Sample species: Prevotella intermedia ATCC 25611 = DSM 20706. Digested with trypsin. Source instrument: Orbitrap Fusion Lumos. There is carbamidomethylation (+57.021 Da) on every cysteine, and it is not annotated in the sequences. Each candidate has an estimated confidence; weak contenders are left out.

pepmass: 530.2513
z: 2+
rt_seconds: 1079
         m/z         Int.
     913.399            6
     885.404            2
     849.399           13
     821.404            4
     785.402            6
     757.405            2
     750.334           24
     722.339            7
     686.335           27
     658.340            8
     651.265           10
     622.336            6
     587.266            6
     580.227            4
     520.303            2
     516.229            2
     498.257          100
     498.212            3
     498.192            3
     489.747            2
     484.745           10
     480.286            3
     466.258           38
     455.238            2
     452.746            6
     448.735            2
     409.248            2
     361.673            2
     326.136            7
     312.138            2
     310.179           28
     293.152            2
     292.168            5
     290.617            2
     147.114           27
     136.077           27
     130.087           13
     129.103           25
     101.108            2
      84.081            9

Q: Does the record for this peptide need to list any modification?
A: Yes. What should be reported: oxidation on M1 and oxidation on M3.

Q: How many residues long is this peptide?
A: It contains 8 residues.

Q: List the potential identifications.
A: M(ox)RM(ox)EAVYK
Estimated confidence: confident

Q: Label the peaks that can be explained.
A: imm K-NH3 (84.081), imm K (101.108), y1-H2O (129.103), y1-NH3 (130.087), imm Y (136.077), y1 (147.114), b4 2+ (290.617), y2-H2O (292.168), y2-NH3 (293.152), y2 (310.179), b5 2+ (326.136), y3 (409.248), y4 (480.286), precursor-CH4SO 2+ (498.257), b4-CH4SO (516.229), b4 (580.227), b5-CH4SO (587.266), b5 (651.265), b6-CH4SO (686.335), a6 (722.339), b6 (750.334), b7-CH4SO (849.399), a7 (885.404), b7 (913.399)

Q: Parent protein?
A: Polysaccharide biosynthesis/export protein (PIOMA14_I_0091, A0A0S3UGE9), residues 690 to 697; it is shared, with other genes numbering 12.

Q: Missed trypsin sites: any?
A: The peptide has 1, after R2.

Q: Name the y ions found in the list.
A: y1, y2, y3 and y4.